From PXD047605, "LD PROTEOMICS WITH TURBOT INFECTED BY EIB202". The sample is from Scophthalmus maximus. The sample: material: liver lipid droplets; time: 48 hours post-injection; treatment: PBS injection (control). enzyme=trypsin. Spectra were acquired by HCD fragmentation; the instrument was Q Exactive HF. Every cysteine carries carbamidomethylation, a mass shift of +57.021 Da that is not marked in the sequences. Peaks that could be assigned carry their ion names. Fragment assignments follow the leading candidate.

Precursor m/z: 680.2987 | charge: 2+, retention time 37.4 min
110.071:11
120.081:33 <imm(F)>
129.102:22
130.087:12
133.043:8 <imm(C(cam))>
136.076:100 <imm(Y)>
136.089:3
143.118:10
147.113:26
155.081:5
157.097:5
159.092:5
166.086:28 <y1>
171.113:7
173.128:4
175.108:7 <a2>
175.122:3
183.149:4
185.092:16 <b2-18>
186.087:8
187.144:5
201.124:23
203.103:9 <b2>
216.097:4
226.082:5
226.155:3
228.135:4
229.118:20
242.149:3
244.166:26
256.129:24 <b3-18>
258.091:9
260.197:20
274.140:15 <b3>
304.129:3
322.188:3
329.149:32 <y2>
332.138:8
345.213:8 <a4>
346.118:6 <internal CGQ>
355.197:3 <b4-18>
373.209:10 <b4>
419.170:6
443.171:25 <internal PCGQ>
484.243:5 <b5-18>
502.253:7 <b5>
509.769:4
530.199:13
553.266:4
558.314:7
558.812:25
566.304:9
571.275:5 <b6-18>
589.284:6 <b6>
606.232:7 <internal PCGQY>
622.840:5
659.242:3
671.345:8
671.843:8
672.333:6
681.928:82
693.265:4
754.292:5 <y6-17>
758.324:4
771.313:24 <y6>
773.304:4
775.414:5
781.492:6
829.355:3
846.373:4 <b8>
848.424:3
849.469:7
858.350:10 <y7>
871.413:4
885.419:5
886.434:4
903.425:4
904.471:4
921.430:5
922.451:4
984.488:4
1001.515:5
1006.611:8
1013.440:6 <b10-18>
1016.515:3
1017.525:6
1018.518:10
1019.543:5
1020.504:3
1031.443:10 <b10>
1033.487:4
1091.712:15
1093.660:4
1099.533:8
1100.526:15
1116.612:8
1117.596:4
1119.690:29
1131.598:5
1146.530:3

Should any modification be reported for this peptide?
No modification to report.

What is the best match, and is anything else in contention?
1) TTAVESPCGQYF | 99%

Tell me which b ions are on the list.
b2, b3, b4, b5, b6, b8 and b10.

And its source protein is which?
Very long-chain specific acyl-CoA dehydrogenase, mitochondrial (acadvl, A0A8D3D664), residues 233 to 244 (shared; other genes: 1).

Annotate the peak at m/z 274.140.
What appears at m/z 274.140 is b3, namely the first 3 residues (TTA), charge 1+.

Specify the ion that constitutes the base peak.
Peak at m/z 136.076, assigned imm(Y): the immonium ion of tyrosine.